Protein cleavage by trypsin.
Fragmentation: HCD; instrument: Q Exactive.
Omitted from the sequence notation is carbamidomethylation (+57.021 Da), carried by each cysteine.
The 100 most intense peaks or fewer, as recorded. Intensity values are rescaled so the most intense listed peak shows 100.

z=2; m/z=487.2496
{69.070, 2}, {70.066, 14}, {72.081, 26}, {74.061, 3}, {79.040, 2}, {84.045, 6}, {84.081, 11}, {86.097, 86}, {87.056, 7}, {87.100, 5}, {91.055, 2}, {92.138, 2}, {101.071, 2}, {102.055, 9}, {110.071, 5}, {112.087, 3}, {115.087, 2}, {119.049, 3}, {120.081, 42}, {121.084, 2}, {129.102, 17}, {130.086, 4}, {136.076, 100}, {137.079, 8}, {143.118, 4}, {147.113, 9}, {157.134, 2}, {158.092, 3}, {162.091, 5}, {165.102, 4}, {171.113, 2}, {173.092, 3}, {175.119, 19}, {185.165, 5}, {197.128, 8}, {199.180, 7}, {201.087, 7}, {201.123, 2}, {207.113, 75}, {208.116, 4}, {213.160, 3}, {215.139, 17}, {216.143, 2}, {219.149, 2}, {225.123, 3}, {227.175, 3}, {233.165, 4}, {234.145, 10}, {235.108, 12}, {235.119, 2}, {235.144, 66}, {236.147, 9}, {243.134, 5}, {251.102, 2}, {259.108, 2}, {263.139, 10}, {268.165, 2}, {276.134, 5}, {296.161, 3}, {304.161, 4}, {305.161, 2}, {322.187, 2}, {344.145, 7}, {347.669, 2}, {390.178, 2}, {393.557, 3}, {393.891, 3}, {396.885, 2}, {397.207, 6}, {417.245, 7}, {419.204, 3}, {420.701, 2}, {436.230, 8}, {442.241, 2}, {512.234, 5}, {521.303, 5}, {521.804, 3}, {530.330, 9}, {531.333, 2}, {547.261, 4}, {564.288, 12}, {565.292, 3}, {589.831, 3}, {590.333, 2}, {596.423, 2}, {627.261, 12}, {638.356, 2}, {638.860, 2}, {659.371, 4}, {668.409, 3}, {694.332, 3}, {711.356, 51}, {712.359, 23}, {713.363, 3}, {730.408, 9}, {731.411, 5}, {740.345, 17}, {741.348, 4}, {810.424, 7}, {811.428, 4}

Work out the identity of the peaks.
- 72.081: imm. V
- 84.045: imm. Q-NH3
- 87.056: imm. N
- 101.071: imm. Q
- 112.087: imm. R-NH3
- 120.081: imm. F
- 121.084: imm. F isotope
- 136.076: imm. Y
- 137.079: imm. Y isotope
- 158.092: y(1)-NH3
- 175.119: y(1)
- 235.144: a(2)
- 236.147: a(2) isotope
- 263.139: b(2)
- 276.134: int. FQ
- 322.187: y(2)
- 347.669: y(5)-NH3(2+)
- 390.178: int. FQN
- 397.207: y(6)-NH3(2+)
- 419.204: y(3)-NH3
- 436.230: y(3)
- 547.261: y(4)-NH3
- 564.288: y(4)
- 565.292: y(4) isotope
- 694.332: y(5)-NH3
- 711.356: y(5)
- 712.359: y(5) isotope
- 713.363: y(5) 2nd isotope
- 810.424: y(6)
- 811.428: y(6) isotope

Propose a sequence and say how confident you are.
YVFQNFR 0.99
Likely co-fragmented peptide: ELAEIIER, 2+, precursor 486.77. Ions: b(2) 243.134, y(2) 304.161, y(3) 417.245, y(4) 530.330, y(5) 659.371, y(6) 730.408